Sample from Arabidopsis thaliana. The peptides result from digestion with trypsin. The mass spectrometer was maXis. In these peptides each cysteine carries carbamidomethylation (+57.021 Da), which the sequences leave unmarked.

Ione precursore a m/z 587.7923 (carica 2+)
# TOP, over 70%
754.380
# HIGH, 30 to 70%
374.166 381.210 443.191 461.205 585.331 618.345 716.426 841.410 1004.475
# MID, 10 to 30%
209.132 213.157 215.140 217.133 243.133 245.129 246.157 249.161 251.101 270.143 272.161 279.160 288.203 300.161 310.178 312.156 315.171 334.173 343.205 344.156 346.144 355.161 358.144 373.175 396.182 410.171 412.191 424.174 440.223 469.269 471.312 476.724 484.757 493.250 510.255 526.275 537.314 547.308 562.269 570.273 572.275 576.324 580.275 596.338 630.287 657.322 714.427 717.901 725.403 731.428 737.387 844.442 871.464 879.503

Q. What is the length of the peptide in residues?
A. It has 10 residues.

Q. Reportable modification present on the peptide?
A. None to report.

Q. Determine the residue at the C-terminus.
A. Lysine [K].

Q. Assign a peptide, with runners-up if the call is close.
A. AVYSPFESFK, 0.99

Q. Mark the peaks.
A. 334.17: b3, 381.21: y3, 510.26: y4, 657.32: y5, 754.38: y6, 841.41: y7, 1004.48: y8

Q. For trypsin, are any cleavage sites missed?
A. No.

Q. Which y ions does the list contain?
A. y3, y4, y5, y6, y7 and y8.

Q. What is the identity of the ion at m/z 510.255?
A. The signal at m/z 510.255 corresponds to y4, namely the last 4 residues (ESFK), charge 1+.

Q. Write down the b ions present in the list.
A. b3.